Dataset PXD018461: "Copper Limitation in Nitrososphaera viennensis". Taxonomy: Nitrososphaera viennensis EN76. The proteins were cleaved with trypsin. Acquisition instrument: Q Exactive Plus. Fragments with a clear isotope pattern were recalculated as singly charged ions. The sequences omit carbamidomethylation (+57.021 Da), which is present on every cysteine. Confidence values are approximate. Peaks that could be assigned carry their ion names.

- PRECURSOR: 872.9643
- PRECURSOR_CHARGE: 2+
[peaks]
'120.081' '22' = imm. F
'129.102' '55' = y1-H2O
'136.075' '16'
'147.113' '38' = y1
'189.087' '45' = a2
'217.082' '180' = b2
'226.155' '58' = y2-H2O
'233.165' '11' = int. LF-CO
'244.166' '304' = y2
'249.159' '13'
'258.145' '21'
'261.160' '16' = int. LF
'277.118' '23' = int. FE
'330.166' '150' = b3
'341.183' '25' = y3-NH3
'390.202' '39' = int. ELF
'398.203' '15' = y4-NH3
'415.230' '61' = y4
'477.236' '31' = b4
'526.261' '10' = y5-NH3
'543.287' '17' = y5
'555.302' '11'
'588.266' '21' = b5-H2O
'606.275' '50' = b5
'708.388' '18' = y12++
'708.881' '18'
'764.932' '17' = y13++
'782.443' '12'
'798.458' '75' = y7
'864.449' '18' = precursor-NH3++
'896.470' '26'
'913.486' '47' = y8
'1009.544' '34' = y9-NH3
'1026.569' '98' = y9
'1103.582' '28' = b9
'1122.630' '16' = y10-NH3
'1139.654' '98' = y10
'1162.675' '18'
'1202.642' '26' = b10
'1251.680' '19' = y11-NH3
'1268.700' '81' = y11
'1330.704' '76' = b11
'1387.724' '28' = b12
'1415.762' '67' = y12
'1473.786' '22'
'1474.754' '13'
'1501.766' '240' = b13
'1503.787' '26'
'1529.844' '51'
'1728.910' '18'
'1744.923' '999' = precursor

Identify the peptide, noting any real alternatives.
SELFEILDRVQGNPK
Conf.: high, 99%